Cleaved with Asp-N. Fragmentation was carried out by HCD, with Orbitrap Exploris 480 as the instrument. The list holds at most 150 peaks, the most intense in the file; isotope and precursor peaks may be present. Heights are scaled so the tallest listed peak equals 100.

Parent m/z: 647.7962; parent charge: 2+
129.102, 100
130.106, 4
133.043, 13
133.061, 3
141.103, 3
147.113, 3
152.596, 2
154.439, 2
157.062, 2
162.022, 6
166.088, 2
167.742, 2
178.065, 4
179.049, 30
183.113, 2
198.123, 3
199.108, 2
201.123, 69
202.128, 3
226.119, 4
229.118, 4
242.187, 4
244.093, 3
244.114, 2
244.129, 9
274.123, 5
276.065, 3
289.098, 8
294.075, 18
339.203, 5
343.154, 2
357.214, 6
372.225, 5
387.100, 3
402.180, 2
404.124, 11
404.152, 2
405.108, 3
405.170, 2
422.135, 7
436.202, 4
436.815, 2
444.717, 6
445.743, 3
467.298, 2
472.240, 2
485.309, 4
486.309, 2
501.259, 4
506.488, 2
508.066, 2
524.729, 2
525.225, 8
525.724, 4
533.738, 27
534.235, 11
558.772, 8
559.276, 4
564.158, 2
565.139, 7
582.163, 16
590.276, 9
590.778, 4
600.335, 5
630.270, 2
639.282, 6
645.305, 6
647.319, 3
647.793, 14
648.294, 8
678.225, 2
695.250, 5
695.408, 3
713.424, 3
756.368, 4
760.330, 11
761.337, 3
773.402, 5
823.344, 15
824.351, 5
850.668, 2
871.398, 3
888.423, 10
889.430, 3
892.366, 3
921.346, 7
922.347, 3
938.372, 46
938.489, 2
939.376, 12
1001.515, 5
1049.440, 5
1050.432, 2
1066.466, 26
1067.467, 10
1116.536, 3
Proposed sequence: DIKN[+0.9840]KIC[+57.0215]QDC[+57.0215]
Probability: 90%
Precursor error: +6.6 ppm | Matched intensity: 69% | Bond coverage: 9 of 9 | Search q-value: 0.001 | Order not fixed by the main ion series: none
Ions assigned: immonium C(cam) = 133.043, y1 = 179.049, a2 = 201.123, a2 M+1 = 202.128, b2 = 229.118, internal IK = 242.187, internal QD = 244.093, internal KN[+0.9840] = 244.129, internal IC[+57.0215] = 274.123, y2-H2O = 276.065, internal C[+57.0215]Q = 289.098, y2 = 294.075, b3-H2O = 339.203, b3 = 357.214, internal KN[+0.9840]K = 372.225, internal IC[+57.0215]Q = 402.180, y3-H2O = 404.124, y3-NH3 = 405.108, y3 = 422.135, b4 = 472.240, internal IKN[+0.9840]K = 485.309, internal IKN[+0.9840]K M+1 = 486.309, b8²⁺ = 501.259, y8-H2O²⁺ = 524.729, y8-NH3²⁺ = 525.225, y8-NH3²⁺ M+1 = 525.724, y8²⁺ = 533.738, y8²⁺ M+1 = 534.235, b9²⁺ = 558.772, b9²⁺ M+1 = 559.276, y4-H2O = 564.158, y4-NH3 = 565.139, y4 = 582.163, y9²⁺ = 590.276, y9²⁺ M+1 = 590.778, b5 = 600.335, prec-NH3²⁺ = 639.282, prec²⁺ = 647.793, prec²⁺ M+1 = 648.294, y5-NH3 = 678.225, y5 = 695.250, b6-H2O = 695.408, b6 = 713.424, y6 = 823.344, y6 M+1 = 824.351, y7-NH3 = 921.346, y7-NH3 M+1 = 922.347, y7 = 938.372, y7 M+1 = 939.376, b8 = 1001.515, y8-NH3 = 1049.440, y8 = 1066.466, y8 M+1 = 1067.467, b9 = 1116.536